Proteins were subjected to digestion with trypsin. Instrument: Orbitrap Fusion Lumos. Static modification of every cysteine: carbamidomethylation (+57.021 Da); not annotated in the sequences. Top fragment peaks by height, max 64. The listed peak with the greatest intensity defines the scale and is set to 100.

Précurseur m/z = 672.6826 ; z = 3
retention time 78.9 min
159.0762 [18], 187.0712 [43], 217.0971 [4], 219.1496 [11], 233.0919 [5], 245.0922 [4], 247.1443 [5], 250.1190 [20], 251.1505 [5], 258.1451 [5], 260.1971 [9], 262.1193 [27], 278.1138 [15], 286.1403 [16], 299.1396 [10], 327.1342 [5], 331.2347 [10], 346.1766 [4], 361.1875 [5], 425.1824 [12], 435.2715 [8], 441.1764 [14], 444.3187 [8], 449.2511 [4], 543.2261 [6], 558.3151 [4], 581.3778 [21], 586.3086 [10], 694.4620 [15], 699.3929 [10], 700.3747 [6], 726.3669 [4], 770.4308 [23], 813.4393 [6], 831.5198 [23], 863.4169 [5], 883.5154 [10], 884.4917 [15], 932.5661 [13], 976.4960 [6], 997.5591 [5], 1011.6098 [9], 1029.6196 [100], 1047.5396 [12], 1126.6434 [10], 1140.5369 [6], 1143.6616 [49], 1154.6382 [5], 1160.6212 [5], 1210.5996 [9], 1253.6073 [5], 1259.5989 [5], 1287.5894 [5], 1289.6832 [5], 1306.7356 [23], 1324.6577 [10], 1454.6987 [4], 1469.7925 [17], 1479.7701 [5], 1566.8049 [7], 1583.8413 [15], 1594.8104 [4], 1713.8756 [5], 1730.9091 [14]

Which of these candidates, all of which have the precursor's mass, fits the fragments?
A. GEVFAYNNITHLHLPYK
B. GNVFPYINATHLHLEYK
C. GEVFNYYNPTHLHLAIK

C
b and y ions that find a matching peak: 4 for A, 1 for B and 15 for C.

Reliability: confident
Peak annotations: 159.0762 [a2], 187.0712 [b2], 219.1496 [int(VF-CO)], 247.1443 [int(VF)], 250.1190 [int(NY-CO)], 251.1505 [int(HL)], 258.1451 [a3], 260.1971 [y2], 262.1193 [int(FN)], 278.1138 [int(NY)], 286.1403 [b3], 299.1396 [int(YY-CO)], 327.1342 [int(YY)], 331.2347 [y3], 361.1875 [int(VFN)], 425.1824 [int(FNY)], 435.2715 [int(LHLA)], 441.1764 [int(NYY)], 444.3187 [y4], 449.2511 [int(PTHL)], 581.3778 [y5], 586.3086 [int(PTHLH)], 694.4620 [y6], 699.3929 [int(PTHLHL)], 831.5198 [y7], 932.5661 [y8], 1011.6098 [y9-H2O], 1029.6196 [y9], 1126.6434 [y10-NH3], 1143.6616 [y10], 1306.7356 [y11], 1469.7925 [y12], 1566.8049 [y13-NH3], 1583.8413 [y13], 1713.8756 [y14-NH3], 1730.9091 [y14]